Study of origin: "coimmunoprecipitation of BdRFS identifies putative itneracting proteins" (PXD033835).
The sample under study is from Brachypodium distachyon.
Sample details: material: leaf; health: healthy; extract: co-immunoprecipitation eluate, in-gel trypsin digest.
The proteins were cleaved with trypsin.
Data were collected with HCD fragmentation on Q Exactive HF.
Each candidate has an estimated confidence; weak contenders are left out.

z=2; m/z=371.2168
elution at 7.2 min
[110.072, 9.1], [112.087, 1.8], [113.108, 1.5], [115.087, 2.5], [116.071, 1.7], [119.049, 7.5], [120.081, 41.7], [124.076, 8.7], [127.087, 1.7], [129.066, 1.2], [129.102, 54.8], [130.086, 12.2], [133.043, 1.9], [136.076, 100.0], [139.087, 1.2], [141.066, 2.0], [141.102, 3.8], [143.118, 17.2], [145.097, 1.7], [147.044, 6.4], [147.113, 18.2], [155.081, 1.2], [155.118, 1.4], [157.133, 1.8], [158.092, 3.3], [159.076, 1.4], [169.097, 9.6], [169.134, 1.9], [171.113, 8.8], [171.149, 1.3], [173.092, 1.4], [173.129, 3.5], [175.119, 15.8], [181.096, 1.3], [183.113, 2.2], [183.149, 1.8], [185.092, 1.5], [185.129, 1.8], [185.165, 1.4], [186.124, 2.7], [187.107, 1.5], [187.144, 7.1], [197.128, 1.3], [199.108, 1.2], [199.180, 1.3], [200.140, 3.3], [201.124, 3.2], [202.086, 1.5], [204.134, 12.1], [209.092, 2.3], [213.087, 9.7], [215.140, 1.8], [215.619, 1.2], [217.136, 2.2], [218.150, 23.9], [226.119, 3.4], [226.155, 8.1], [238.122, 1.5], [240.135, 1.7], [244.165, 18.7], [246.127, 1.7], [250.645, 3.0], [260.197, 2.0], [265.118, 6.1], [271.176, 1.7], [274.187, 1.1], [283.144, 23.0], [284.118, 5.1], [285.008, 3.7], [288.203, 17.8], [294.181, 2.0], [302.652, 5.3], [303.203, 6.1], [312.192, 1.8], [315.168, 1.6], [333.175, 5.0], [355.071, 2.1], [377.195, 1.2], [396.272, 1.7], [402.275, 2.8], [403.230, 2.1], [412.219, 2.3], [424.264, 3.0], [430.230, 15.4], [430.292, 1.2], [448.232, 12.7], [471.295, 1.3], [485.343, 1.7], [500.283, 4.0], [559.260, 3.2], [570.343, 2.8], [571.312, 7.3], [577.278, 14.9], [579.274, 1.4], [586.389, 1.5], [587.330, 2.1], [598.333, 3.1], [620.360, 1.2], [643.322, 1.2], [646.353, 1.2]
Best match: AVAPDLR [90%]
Chemical formula: C32H56N10O10; Share of listed intensity explained: 12%; Bond coverage: 5 of 6; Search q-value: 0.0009; Organism: Brachypodium distachyon; Observed mass: 740.419 Da; Residues whose order the peaks leave open: A1-V2
Ion assignments: 288.203 (y2), 143.118 (a2), 175.119 (y1), 171.113 (b2), 500.283 (y4), 158.092 (y1-NH3), 250.645 (y4++), 403.230 (y3), 112.087 (immonium R-NH3), 271.176 (y2-NH3)